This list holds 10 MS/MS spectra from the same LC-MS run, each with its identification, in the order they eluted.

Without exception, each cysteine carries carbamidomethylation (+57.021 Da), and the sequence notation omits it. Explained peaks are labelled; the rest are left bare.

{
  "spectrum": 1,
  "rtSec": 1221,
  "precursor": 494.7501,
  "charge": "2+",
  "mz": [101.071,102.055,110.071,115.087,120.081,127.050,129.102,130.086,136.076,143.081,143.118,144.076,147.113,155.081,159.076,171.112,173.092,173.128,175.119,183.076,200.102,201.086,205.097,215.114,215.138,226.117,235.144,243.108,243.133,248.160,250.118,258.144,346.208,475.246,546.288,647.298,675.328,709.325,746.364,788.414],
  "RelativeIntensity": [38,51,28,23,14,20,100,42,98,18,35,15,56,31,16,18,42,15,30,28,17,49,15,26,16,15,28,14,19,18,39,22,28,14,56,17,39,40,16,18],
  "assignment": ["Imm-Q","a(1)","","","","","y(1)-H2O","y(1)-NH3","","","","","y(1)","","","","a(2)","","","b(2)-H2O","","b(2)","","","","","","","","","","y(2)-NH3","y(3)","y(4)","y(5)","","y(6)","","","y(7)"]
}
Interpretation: EALEAEAQK (99%)

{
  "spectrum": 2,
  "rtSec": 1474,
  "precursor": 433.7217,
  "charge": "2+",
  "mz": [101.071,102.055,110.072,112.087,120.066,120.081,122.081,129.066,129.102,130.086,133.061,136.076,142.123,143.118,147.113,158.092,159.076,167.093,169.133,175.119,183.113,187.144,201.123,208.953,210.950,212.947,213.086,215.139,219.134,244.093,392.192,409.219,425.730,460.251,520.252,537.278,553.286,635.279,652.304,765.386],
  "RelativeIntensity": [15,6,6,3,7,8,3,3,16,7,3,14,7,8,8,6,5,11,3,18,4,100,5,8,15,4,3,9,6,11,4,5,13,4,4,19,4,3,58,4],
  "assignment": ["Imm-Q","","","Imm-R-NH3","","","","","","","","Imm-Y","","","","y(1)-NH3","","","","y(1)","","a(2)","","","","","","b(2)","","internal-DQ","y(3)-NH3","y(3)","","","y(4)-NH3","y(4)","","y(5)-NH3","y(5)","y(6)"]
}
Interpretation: TIDQYAR (99%)

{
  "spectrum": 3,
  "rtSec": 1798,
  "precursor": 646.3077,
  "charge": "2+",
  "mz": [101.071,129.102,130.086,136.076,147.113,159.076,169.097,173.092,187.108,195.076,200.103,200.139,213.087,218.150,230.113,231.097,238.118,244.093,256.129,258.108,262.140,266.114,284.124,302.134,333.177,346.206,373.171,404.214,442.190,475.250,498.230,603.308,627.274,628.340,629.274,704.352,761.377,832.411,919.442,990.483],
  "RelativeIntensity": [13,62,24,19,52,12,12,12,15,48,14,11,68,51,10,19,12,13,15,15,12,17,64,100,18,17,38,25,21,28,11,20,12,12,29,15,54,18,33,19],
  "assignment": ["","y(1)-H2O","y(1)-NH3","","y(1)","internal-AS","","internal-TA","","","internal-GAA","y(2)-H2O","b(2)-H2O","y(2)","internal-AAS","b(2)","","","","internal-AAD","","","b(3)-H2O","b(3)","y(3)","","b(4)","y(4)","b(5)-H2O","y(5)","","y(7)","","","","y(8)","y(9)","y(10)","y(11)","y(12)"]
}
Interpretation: (ac)-STAASAGTGAAADAK (99%)

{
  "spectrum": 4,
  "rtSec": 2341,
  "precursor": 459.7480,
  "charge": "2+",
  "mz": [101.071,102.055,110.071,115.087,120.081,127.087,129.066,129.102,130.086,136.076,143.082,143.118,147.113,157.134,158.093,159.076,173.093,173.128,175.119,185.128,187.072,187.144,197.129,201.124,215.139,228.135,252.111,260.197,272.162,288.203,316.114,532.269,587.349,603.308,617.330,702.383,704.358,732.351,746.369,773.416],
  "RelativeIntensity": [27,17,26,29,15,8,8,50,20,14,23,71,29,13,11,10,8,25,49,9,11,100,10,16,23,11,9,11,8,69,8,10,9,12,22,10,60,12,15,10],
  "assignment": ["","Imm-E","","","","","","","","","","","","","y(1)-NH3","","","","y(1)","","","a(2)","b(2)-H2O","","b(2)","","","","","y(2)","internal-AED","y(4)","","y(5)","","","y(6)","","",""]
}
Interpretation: TLTAEDIR (99%)

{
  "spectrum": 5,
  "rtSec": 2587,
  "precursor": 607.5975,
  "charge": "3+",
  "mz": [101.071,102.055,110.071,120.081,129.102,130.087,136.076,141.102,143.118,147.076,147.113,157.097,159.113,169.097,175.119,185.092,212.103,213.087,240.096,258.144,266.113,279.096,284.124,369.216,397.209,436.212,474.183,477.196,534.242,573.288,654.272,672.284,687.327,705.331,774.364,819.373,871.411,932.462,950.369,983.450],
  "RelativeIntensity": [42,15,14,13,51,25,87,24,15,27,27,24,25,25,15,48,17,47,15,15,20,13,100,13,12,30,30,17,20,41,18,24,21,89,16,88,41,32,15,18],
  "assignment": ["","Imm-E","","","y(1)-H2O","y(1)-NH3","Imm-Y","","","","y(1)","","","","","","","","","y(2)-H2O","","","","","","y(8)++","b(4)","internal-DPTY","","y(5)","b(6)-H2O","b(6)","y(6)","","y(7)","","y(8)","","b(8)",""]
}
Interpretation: DKDDPTYDPSNPAEEK (90%)

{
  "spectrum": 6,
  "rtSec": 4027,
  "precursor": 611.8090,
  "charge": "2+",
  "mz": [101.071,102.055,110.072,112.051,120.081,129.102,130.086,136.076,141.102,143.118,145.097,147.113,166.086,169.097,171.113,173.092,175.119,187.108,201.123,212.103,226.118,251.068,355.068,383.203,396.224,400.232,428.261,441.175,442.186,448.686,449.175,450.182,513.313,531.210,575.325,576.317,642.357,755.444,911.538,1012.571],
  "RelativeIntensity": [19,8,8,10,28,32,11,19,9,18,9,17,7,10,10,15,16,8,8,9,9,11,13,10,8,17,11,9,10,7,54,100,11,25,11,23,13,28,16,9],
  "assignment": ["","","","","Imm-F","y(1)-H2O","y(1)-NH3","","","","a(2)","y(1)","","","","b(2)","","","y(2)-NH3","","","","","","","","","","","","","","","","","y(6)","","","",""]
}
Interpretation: TAVM(ox)DIPFGGAK (90%)

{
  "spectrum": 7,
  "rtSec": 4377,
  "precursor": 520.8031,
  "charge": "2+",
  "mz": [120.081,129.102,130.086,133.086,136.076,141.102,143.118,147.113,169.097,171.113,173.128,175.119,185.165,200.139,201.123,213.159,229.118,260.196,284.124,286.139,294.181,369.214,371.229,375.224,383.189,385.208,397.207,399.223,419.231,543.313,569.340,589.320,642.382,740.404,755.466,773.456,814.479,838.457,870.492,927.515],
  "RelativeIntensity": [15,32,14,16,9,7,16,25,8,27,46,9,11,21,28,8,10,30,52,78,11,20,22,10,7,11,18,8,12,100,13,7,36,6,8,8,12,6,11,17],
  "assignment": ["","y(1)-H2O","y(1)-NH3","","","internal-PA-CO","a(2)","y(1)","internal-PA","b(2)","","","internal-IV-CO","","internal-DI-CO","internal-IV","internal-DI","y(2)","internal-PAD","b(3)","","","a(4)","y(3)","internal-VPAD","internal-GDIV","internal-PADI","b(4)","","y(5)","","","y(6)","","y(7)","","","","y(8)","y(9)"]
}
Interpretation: LGDIVPADIK (99%)

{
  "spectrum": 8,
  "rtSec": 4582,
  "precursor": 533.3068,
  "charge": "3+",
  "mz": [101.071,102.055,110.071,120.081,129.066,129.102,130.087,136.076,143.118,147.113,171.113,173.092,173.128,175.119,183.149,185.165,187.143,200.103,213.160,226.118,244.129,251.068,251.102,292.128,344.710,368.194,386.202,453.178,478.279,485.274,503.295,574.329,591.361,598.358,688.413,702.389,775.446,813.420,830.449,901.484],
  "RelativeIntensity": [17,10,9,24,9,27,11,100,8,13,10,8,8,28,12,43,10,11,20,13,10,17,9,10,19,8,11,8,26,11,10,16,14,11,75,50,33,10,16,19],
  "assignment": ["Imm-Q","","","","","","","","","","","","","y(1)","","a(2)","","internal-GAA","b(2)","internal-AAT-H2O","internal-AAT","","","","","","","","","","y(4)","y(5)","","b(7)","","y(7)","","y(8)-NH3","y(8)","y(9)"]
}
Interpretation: IVAATAAVAQGAANTLR (99%)
Probable co-eluting peptide: AGYSPIGFVR/2 at m/z 533.79, with 129.066 b(2), 292.128 b(3), 478.279 y(4), 591.361 y(5), 688.413 y(6), 775.446 y(7)

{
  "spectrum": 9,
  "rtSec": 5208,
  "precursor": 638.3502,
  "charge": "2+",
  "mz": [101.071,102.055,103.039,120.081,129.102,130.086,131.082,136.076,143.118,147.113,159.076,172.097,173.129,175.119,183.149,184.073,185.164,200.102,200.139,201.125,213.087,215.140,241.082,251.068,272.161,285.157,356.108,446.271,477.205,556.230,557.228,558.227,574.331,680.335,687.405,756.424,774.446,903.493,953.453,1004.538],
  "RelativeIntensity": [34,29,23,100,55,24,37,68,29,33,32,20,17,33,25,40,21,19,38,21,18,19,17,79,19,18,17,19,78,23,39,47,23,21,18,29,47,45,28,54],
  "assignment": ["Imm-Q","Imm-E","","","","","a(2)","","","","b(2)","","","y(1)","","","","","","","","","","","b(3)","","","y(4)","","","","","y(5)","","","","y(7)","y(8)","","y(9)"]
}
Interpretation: SALTESLQGLTR (99%)

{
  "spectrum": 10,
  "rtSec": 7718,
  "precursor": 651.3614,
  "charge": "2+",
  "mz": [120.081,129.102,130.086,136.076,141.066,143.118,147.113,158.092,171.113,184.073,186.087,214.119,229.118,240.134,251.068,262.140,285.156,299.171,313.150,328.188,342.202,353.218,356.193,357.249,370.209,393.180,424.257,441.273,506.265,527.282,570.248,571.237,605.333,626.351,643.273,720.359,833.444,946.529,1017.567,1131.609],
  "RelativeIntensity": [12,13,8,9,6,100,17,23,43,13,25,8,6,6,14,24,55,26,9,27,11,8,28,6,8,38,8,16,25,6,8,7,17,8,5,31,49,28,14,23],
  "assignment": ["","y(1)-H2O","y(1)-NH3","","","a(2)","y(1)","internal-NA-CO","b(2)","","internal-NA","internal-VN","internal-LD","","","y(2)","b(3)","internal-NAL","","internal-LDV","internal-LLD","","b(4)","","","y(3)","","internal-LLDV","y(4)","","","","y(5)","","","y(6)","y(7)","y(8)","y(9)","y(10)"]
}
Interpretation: AVNALLDVIMDK (99%)

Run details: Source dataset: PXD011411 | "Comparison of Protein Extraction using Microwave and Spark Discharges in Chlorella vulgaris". The sample was taken from Chlorella vulgaris. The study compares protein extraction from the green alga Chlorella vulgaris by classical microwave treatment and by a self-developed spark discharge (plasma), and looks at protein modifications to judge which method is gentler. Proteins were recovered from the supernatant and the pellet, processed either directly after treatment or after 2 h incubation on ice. Pellets bead-homogenised in TRIS/NaCl/TCEP buffer with CHAPS rinse; acetone precipitation, TCEP reduction, iodoacetamide alkylation, trypsin digestion, C18 stage-tip desalting; nano-LC reversed-phase C18 245 min gradient on Q Exactive, DDA Top10 HCD, label-free. Sample conditions: material: whole cells; treatment: spark discharge; extract: pellet; time: directly processed. Digestion of the proteins employed trypsin. Mass spectrometer Q Exactive, fragmentation HCD.